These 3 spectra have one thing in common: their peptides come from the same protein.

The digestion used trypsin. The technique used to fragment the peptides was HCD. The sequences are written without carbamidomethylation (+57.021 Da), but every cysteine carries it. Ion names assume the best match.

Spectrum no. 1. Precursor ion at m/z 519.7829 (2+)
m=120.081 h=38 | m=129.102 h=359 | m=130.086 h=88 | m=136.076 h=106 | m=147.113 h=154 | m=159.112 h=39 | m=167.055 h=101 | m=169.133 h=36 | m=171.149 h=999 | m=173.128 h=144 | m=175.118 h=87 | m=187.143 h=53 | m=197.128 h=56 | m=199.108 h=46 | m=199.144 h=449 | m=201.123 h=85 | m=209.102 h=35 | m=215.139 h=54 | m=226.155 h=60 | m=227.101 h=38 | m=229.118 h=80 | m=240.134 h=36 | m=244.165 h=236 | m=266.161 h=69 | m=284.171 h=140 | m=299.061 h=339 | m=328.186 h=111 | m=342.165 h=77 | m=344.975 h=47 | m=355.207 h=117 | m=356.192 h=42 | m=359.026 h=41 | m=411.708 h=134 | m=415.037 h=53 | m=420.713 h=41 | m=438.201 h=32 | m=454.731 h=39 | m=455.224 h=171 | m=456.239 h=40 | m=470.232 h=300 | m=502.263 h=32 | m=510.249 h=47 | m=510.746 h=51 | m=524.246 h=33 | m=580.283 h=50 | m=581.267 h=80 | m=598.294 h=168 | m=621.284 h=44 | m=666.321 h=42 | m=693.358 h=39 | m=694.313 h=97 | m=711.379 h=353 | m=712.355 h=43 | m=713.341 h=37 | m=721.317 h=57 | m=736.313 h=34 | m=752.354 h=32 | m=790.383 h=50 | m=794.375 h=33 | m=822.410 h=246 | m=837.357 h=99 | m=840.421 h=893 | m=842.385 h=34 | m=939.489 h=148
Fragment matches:
147.113: y1
284.171: y2
355.207: y3
470.232: y4
598.294: y5
711.379: y6
356.192: y6^2
840.421: y7
420.713: y7^2
939.489: y8
199.144: b2
328.186: b3
129.102: y1-18
130.086: y1-17
266.161: y2-18
580.283: y5-18
581.267: y5-17
822.410: y7-18
411.708: y7-18^2
171.149: a2
201.123: internal VE-28
209.102: internal AH
229.118: internal VE
Peptide matches:
  VVELQDAHK: high

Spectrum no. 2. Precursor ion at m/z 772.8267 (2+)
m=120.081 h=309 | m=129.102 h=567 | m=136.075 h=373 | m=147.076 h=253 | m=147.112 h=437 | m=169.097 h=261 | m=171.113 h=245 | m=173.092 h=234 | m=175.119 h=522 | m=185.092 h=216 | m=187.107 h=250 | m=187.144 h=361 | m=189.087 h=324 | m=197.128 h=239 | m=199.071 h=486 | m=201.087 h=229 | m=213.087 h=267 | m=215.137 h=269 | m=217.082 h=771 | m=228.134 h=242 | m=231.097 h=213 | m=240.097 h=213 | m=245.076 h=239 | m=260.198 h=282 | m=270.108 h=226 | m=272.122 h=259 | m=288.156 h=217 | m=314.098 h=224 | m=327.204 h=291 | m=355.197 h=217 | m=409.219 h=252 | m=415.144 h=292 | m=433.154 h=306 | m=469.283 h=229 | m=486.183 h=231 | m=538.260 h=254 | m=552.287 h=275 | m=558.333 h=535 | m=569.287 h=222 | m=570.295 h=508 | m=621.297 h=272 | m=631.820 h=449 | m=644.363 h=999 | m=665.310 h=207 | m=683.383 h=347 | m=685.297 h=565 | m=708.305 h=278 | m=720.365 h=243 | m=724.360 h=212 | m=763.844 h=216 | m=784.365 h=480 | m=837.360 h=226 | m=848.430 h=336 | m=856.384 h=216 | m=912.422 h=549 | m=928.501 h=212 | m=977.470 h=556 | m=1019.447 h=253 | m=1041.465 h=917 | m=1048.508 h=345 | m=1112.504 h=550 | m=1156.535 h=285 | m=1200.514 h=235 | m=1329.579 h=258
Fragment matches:
175.119: y1
409.219: y3
538.260: y4
685.297: y5
784.365: y6
912.422: y7
1041.465: y8
1112.504: y9
217.082: b2
433.154: b4
621.297: y5-64
720.365: y6-64
848.430: y7-64
977.470: y8-64
1048.508: y9-64
199.071: b2-18
314.098: b3-18
415.144: b4-18
486.183: b5-18
189.087: a2
120.081: imm(F)
Peptide matches:
  DTDTAEQVM[Oxidation]ESFR: high

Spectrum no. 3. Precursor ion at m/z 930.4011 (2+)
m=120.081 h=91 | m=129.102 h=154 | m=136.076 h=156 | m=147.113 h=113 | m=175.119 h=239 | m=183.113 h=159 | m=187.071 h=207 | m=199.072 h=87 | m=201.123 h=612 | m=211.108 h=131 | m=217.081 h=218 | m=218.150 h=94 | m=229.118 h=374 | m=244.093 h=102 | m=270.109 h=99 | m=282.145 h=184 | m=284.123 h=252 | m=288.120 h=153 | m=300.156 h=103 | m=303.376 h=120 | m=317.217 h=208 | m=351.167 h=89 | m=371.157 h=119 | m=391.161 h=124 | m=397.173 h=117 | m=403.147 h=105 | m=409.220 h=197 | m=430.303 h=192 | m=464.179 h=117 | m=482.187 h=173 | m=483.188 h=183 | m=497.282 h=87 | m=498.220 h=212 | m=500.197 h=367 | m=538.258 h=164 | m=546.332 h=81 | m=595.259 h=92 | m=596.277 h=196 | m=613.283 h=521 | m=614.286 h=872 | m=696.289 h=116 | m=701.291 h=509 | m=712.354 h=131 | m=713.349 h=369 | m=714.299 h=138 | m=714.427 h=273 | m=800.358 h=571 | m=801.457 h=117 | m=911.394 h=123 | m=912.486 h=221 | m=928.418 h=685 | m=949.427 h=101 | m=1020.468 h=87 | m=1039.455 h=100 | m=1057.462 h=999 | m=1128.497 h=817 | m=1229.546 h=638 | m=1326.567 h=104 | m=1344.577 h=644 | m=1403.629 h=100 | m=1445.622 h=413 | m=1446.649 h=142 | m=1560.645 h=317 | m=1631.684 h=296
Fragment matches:
175.119: y1
409.220: y3
538.258: y4
701.291: y5
800.358: y6
928.418: y7
1057.462: y8
1128.497: y9
1229.546: y10
1344.577: y11
1445.622: y12
1560.645: y13
1631.684: y14
229.118: b2
300.156: b3
911.394: y7-17
1039.455: y8-18
1326.567: y11-18
211.108: b2-18
282.145: b3-18
397.173: b4-18
498.220: b5-18
714.299: b7-18
201.123: a2
187.071: internal AD
199.072: internal DT-18
217.081: internal DT
270.109: internal ADT-18
288.120: internal ADT
391.161: internal QVM[Dioxidation]
403.147: internal ADTD
120.081: imm(F)
Peptide matches:
  EVADTDTAEQVM[Dioxidation]ESFR: fairly high

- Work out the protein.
  Alpha-actinin-1 (ACTN1, A0A2B4S9F1).

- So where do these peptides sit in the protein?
  VVELQDAHK (495-503), EVADTDTAEQVMESFR (737-752), DTDTAEQVMESFR (740-752).

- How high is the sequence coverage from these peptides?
  They cover 25 of 1423 residues (2%).